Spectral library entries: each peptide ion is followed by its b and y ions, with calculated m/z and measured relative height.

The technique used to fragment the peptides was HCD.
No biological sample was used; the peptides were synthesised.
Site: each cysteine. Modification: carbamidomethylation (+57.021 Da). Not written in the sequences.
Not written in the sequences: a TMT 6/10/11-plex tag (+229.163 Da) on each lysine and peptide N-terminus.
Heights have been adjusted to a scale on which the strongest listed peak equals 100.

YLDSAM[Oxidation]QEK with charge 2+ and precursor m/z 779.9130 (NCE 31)
376.276 | 10 (y1)
393.234 | 11 (b1)
505.318 | 4 (y2)
506.318 | 7 (b2)
621.345 | 27 (b3)
633.377 | 4 (y3)
708.377 | 3 (b4)
779.414 | 27 (b5)
780.412 | 100 (y4)
851.449 | 1 (y5)
938.481 | 8 (y6)
1053.508 | 3 (y7)
1054.508 | 2 (b7)
1166.592 | 4 (y8)
1183.550 | 2 (b8)

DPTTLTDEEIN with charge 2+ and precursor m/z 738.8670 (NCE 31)
133.061 | 44 (y1)
246.145 | 56 (y2)
345.197 | 33 (b1)
543.298 | 33 (b3)
644.345 | 67 (b4)
757.429 | 100 (b5)
858.477 | 78 (b6)
973.504 | 67 (b7)
1102.547 | 33 (b8)
1231.589 | 89 (b9)

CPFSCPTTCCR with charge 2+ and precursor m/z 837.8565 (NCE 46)
175.119 | 33 (y1)
335.150 | 17 (y2)
349.141 | 2 (y5++)
390.201 | 100 (b1)
487.254 | 8 (b2)
495.180 | 14 (y3)
596.228 | 11 (y4)
634.322 | 26 (b3)
697.276 | 6 (y5)
721.354 | 23 (b4)
794.328 | 25 (y6)
881.385 | 12 (b5)
954.359 | 7 (y7)
1041.391 | 8 (y8)
1188.459 | 4 (y9)
1285.512 | 13 (y10)

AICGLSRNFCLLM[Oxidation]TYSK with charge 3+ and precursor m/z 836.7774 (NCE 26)
301.207 | 100 (b1)
376.276 | 75 (y1)
414.291 | 50 (b2)
463.308 | 100 (y2)
494.284 | 25 (b7++)
574.322 | 25 (b3)
626.371 | 100 (y3)
704.855 | 50 (b10++)
727.419 | 100 (y4)
744.428 | 25 (b5)
761.386 | 75 (y10++)
817.939 | 100 (b12++)
831.460 | 100 (b6)
874.454 | 25 (y5)

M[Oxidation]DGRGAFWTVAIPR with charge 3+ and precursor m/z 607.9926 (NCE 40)
175.119 | 42 (y1)
272.172 | 50 (y2)
353.181 | 2 (b4++)
377.206 | 1 (b1)
385.256 | 10 (y3)
456.293 | 35 (y4)
490.745 | 1 (b7++)
492.233 | 6 (b2)
549.254 | 1 (b3)
555.361 | 37 (y5)
583.784 | 3 (b8++)
634.308 | 10 (b9++)
637.362 | 4 (y11++)
656.409 | 57 (y6)
665.873 | 100 (y12++)
683.842 | 8 (b10++)
705.355 | 1 (b4)
719.361 | 6 (b11++)
723.386 | 26 (y13++)
842.488 | 36 (y7)
989.557 | 16 (y8)
1060.594 | 11 (y9)
1117.615 | 25 (y10)